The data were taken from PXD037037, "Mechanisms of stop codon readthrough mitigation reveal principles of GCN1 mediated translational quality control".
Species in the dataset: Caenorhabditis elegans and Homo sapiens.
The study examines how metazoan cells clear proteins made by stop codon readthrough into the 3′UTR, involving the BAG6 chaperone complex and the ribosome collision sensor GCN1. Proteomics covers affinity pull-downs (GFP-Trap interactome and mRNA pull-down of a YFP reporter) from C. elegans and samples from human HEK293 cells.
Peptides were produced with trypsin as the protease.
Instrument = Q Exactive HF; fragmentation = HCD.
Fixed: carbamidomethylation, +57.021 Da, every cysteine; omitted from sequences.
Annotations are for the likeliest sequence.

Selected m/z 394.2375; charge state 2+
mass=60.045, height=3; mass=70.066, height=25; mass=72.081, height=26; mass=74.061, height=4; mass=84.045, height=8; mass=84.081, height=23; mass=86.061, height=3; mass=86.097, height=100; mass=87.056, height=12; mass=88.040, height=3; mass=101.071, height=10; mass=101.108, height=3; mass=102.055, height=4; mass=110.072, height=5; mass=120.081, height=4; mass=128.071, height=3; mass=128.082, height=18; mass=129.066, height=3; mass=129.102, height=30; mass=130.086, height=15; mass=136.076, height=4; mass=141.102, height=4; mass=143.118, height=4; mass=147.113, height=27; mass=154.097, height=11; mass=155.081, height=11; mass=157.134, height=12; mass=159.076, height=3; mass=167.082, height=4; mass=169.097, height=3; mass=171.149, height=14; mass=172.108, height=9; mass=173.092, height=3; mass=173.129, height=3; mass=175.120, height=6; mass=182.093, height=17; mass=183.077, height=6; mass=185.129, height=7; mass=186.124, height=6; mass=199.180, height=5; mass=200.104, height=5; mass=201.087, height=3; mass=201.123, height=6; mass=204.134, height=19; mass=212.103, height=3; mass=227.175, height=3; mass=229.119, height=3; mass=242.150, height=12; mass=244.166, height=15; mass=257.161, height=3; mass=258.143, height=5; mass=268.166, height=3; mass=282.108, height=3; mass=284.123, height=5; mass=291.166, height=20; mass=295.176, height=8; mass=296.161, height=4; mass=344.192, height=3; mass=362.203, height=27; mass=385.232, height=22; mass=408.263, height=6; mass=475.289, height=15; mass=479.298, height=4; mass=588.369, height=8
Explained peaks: 147.11 is y1, 204.13 is y2, 291.17 is y3, 362.20 is y4, 475.29 is y5, 588.37 is y6, 200.10 is b2, 129.10 is y1-H2O, 130.09 is y1-NH3, 186.12 is y2-H2O, 344.19 is y4-H2O, 173.09 is y4-NH3++, 182.09 is b2-H2O, 183.08 is b2-NH3, 295.18 is b3-H2O, 296.16 is b3-NH3, 408.26 is b4-H2O, 479.30 is b5-H2O, 101.07 is a1, 172.11 is a2, 385.23 is precursor-H2O++, 157.13 is int. AL-CO, 159.08 is int. AS, 185.13 is int. AL, 199.18 is int. LL-CO, 227.18 is int. LL, 60.05 is imm S, 84.05 is imm Q-NH3, 84.08 is imm K-NH3, 86.10 is imm L/I, 101.11 is imm K
Plausible peptides:
- QALLASGK, 99%
Modifications: none
Chemical formula: C34H62N10O11
Monoisotopic mass: 786.4600 Da
Explained intensity: 65%
Protein match: Mitochondrial 2-oxoglutarate/malate carrier protein (misc-1, P90992)